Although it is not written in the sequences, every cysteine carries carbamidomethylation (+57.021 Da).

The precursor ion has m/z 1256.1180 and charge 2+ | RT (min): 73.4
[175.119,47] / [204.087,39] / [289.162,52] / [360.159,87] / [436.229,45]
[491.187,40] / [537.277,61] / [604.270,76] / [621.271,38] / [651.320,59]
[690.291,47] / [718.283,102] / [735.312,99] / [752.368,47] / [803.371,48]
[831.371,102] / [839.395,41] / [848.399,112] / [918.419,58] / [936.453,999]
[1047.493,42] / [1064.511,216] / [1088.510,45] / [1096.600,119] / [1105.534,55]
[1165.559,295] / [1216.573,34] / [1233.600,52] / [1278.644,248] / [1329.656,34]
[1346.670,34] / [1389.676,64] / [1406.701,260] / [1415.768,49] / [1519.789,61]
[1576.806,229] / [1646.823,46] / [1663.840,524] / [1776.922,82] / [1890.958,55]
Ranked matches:
1) MLDFNNISGLQLTQPSTNTFNR, 0.99
Modified residues: none
Intensity explained: 91%
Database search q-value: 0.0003
Organism: Psylliodes chrysocephalus
Measured neutral mass: 2510.221 Da
Identified fragments:
[175.119,47] y1 / [204.087,39] none / [289.162,52] y2 / [360.159,87] b3 / [436.229,45] y3
[491.187,40] int(DFNN) / [537.277,61] y4 / [604.270,76] none / [621.271,38] b5 / [651.320,59] y5
[690.291,47] none / [718.283,102] b6-NH3 / [735.312,99] b6 / [752.368,47] y6 / [803.371,48] none
[831.371,102] b7-NH3 / [839.395,41] y7 / [848.399,112] b7 / [918.419,58] none / [936.453,999] y8
[1047.493,42] y9-NH3 / [1064.511,216] y9 / [1088.510,45] b10-NH3 / [1096.600,119] none / [1105.534,55] b10
[1165.559,295] y10 / [1216.573,34] b11-NH3 / [1233.600,52] b11 / [1278.644,248] y11 / [1329.656,34] b12-NH3
[1346.670,34] b12 / [1389.676,64] y12-NH3 / [1406.701,260] y12 / [1415.768,49] none / [1519.789,61] y13
[1576.806,229] y14 / [1646.823,46] y15-NH3 / [1663.840,524] y15 / [1776.922,82] y16 / [1890.958,55] y17

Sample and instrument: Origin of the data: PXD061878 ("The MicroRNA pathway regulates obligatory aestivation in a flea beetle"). The sample was prepared from Psylliodes chrysocephalus. The sample: material: whole body, adult females (pool of 4). Proteolysis: trypsin. The instrument in this experiment was Q Exactive; ions were fragmented by HCD.